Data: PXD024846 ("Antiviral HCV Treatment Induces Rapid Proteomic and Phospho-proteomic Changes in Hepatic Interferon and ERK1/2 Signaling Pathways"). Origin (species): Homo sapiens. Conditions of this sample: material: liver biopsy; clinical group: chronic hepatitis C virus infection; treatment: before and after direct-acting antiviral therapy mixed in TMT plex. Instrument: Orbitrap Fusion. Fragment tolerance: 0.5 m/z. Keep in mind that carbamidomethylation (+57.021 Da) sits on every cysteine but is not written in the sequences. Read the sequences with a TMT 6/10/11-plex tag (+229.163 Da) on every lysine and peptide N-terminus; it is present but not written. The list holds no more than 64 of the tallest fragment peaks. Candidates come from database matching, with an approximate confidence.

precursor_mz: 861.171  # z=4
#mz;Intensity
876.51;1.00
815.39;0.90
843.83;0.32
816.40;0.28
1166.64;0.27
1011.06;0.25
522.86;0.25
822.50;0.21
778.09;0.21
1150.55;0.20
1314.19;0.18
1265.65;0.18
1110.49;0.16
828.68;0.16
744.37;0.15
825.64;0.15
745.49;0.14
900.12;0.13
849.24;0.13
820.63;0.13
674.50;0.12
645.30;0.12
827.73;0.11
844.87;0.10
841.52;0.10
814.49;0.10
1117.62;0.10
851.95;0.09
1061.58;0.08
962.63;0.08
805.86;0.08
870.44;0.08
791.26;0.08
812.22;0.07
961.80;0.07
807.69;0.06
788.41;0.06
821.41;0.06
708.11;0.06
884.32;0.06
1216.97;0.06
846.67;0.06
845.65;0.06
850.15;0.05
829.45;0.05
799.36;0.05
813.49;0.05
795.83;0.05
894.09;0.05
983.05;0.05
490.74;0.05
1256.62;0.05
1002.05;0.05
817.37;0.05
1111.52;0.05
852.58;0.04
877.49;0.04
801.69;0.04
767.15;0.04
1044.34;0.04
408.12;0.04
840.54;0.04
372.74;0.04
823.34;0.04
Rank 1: unassigned
Observed mass: 3440.655 Da